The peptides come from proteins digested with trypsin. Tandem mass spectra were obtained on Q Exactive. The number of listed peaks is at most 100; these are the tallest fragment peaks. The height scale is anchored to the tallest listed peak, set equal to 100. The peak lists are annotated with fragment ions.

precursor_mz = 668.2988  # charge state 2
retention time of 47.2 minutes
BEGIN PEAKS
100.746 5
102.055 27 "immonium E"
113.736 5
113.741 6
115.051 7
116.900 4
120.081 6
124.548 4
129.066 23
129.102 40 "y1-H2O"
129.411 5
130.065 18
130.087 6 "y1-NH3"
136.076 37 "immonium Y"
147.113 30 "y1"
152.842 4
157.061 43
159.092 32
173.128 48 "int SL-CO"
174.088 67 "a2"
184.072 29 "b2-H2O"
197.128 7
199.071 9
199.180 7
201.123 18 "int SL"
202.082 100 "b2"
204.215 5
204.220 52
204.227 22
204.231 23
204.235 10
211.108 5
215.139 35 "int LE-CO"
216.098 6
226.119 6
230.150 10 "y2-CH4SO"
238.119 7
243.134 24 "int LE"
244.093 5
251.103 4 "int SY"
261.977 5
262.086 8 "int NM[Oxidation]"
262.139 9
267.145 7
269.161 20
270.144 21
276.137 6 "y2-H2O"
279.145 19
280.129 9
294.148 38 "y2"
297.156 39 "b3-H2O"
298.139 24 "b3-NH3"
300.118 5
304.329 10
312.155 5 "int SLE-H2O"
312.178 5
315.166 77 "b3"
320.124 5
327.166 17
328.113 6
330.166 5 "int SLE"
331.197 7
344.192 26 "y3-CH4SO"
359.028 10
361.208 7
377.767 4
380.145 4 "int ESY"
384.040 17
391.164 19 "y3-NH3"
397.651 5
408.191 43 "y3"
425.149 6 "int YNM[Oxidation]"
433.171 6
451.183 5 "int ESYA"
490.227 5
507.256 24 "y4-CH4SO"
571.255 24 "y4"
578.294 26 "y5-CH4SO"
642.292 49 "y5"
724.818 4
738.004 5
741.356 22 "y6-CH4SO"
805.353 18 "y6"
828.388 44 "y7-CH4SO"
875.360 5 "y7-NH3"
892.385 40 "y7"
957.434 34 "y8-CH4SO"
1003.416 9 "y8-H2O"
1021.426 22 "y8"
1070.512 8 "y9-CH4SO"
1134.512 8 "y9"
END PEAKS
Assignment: NSLESYAYNM[Oxidation]K (99%)
Elemental formula: C57H86N14O21S | Calculated mass: 1334.5813 Da | Share of listed intensity explained: 68% | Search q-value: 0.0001 | Observed mass: 1334.583 Da | Residues the ladder does not order: N1-S2